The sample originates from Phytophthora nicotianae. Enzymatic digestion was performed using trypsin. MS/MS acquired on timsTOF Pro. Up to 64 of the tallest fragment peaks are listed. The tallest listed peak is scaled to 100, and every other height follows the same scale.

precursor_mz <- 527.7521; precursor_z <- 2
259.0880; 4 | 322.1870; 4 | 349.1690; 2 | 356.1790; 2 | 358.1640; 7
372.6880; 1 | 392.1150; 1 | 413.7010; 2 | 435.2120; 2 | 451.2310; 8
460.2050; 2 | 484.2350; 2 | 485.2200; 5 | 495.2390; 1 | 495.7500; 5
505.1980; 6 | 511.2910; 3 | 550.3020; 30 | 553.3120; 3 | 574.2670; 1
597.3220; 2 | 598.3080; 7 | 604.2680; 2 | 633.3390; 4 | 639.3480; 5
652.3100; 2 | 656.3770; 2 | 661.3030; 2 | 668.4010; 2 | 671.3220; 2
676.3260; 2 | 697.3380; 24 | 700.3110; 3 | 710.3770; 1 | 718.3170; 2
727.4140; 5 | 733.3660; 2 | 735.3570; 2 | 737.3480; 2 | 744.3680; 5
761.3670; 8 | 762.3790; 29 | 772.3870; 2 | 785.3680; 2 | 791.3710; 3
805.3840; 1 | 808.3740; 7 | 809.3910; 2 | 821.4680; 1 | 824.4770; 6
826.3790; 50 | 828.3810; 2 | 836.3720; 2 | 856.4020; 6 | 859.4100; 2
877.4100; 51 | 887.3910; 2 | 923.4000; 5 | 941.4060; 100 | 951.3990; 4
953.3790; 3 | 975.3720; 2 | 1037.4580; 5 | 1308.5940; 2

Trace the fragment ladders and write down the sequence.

Charge 2+ and m/z 527.7521 put the neutral mass of the precursor at 1053.490 Da.

From the C-terminus, the y series, with water plus one proton (19.018) as its origin:
y2 322.1870: +303.1692 = a gap that may be F + R (this step gives no order)
y3 451.2310: +129.0440 = E
y4 550.3020: +99.0710 = V
y5 697.3380: +147.0360 = M(+15.99)
y6 826.3790: +129.0410 = E
y7 941.4060: +115.0270 = D
Difference between MH+ and the last y ion: 113.09 = L/I

For the b series, read from the N-terminus and start from a proton (1.007):
b ion 358.1640: +357.1567 = a gap, left open
b ion 505.1980: +147.0340 = M(+15.99)
b ion 604.2680: +99.0700 = V
Delta mass, final b ion to full peptide (MH+ minus water): 432.22 = a gap, left open

Result: LDEM[+15.9949]VE<303.1692>, incomplete where a mass is shown. I and L are not distinguished.

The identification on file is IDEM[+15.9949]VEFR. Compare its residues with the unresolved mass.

FR accounts for the 303.1692 gap (calc. 303.170).
The whole peptide comes to 1053.480 Da, against 1053.490 measured.

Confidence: 99%
Ion assignments: 322.1870 -> y2, 349.1690 -> y5^2, 358.1640 -> b3, 392.1150 -> internal-DEM[+15.9949], 451.2310 -> y3, 495.7500 -> precursor-CH4SO^2, 505.1980 -> b4, 550.3020 -> y4, 604.2680 -> b5, 633.3390 -> y5-CH4SO, 697.3380 -> y5, 762.3790 -> y6-CH4SO, 808.3740 -> y6-H2O, 826.3790 -> y6, 877.4100 -> y7-CH4SO, 923.4000 -> y7-H2O, 941.4060 -> y7